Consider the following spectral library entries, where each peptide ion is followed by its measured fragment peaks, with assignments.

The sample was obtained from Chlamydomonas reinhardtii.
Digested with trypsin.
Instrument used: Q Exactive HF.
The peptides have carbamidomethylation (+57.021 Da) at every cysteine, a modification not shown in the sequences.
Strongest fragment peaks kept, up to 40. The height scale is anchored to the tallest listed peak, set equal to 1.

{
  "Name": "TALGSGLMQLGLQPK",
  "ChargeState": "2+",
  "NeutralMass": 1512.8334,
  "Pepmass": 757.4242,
  "mz": [120.081, 129.102, 136.076, 145.097, 147.113, 175.119, 185.165, 197.129, 201.123, 210.041, 215.139, 225.123, 228.134, 232.141, 239.094, 244.165, 268.165, 286.175, 298.173, 299.061, 315.167, 319.143, 345.176, 354.166, 355.197, 359.031, 400.251, 418.699, 516.243, 542.330, 655.414, 670.342, 725.366, 887.511, 914.509, 955.456, 987.495, 1084.598, 1103.589, 1228.672],
  "relInt": [0.048, 0.119, 0.061, 0.039, 0.054, 0.098, 0.040, 0.083, 0.056, 0.231, 0.097, 0.046, 0.049, 0.051, 0.052, 0.210, 0.047, 0.057, 0.063, 0.104, 0.059, 0.083, 0.146, 0.141, 0.058, 0.078, 0.113, 0.109, 0.247, 0.337, 0.373, 0.194, 0.525, 0.443, 0.953, 0.534, 0.477, 0.949, 1.000, 0.972],
  "annotation": ["", "y1-18", "", "a2", "y1", "", "", "", "", "", "", "", "", "", "", "y2", "b3-18", "b3", "", "", "int. LGSG", "", "", "", "y3-17", "", "", "", "", "y5", "y6", "", "", "", "y8", "", "", "", "", "y12"]
}
Estimated confidence: 99%

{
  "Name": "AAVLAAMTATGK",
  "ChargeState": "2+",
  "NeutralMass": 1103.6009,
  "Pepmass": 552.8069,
  "mz": [120.081, 129.102, 130.086, 136.075, 158.092, 175.119, 197.129, 199.180, 219.136, 221.128, 226.118, 227.175, 233.131, 241.059, 242.151, 258.144, 293.218, 305.182, 310.112, 326.245, 328.124, 376.221, 399.125, 477.263, 563.318, 603.311, 634.354, 670.340, 679.341, 716.390, 750.380, 757.416, 780.381, 815.460, 820.426, 844.456, 863.460, 879.456, 1102.606, 1104.572],
  "relInt": [0.096, 0.109, 0.046, 0.086, 0.038, 0.161, 0.053, 0.090, 0.040, 0.036, 0.039, 0.114, 0.041, 0.044, 0.078, 0.038, 0.072, 0.054, 0.038, 0.044, 0.151, 0.065, 0.054, 0.063, 0.117, 0.102, 0.190, 0.126, 0.165, 0.232, 0.267, 0.132, 0.208, 0.193, 0.200, 0.551, 0.225, 0.167, 1.000, 0.206],
  "annotation": ["", "y1-18", "y1-17", "", "", "", "", "", "", "", "", "", "", "", "b3", "", "", "y3", "", "", "", "y4", "", "y5", "", "", "", "", "y7", "", "y8", "", "", "", "", "", "y9", "", "", ""]
}
Estimated confidence: 99%

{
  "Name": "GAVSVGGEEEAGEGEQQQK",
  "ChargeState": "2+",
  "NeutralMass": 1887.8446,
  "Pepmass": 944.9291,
  "mz": [228.135, 269.161, 297.156, 315.166, 351.203, 354.177, 385.219, 396.224, 514.265, 531.291, 700.310, 717.347, 759.754, 827.096, 846.401, 858.339, 870.787, 903.416, 974.449, 1103.502, 1232.540, 1418.602, 1475.618],
  "relInt": [0.017, 0.011, 0.092, 0.030, 0.012, 0.022, 0.031, 0.024, 0.042, 0.030, 0.037, 0.170, 0.054, 0.073, 0.053, 0.063, 0.045, 0.300, 0.293, 0.187, 0.268, 0.203, 1.000],
  "annotation": ["b3", "", "b4-18", "b4", "", "", "y3-18", "b5-18", "y4-17", "y4", "", "y6", "", "", "y7", "", "", "y8", "y9", "y10", "y11", "y13", "y14"]
}
Estimated confidence: 99%